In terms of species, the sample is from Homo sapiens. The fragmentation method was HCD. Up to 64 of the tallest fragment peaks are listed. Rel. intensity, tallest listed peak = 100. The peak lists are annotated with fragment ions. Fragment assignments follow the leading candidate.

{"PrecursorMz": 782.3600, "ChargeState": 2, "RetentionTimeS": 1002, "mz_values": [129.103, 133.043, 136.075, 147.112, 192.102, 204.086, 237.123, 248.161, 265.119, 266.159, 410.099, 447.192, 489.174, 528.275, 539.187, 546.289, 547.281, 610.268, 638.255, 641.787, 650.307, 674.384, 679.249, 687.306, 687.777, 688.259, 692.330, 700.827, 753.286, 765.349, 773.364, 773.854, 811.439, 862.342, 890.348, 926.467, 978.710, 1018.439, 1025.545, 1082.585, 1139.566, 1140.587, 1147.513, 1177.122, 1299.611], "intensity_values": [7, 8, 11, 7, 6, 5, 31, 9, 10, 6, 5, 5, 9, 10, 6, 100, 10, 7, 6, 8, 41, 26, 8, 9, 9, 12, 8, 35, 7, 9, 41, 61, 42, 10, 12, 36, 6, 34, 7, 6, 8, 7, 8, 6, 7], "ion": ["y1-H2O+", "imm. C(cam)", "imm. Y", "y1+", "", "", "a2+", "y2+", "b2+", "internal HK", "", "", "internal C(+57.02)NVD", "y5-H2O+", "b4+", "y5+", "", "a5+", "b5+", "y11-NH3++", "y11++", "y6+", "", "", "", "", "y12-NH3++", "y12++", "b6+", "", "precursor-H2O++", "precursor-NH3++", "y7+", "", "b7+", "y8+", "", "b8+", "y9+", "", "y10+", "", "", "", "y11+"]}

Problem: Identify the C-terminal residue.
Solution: Lysine (K).

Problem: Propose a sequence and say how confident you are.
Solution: YTC(+57.02)NVDHKPSNTK
Estimated confidence: 90%
Alternatives: none in contention